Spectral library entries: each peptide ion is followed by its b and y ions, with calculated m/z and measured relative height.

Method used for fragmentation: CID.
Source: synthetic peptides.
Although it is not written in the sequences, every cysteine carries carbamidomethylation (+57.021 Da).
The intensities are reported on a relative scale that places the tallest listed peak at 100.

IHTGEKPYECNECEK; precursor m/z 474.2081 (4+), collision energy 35
147.113 5 y1
251.150 5 b2
276.155 11 y2
283.118 5 y4^2
333.682 8 b6^2
340.139 8 y5^2
352.510 38 b9^3
405.854 43 b10^3
420.155 14 y6^2
436.186 100 y3
443.868 24 b11^3
452.857 5 y10^3
463.740 16 b8^2
486.882 59 b12^3
528.261 84 b9^2
538.262 16 b5
540.226 5 b13^3
548.561 8 y13^3
565.229 38 y4
566.208 14 y8^2
583.240 8 b14^3
594.247 3 y14^3
608.277 46 b10^2
614.734 3 y9^2
665.298 54 b11^2
666.357 16 b6
679.272 16 y5
729.820 16 b12^2
822.337 5 y13^2

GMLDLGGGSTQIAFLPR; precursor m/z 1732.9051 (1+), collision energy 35
844.504 1 y7
945.552 1 y8
1032.584 1 y9
1089.605 2 y10
1146.627 2 y11
1203.648 3 y12
1316.732 100 y13
1431.759 3 y14

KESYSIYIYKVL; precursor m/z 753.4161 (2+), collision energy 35
258.145 3 b2
345.177 2 b3
359.265 12 y3
492.755 1 b8^2
508.240 6 b4
522.329 21 y4
595.272 5 b5
635.413 8 y5
687.869 99 b11^2
708.356 28 b6
798.476 23 y6
871.420 30 b7
911.560 5 y7
984.504 87 b8
998.592 8 y8
1147.567 100 b9
1161.655 3 y9
1248.688 20 y10
1275.662 44 b10
1377.730 16 y11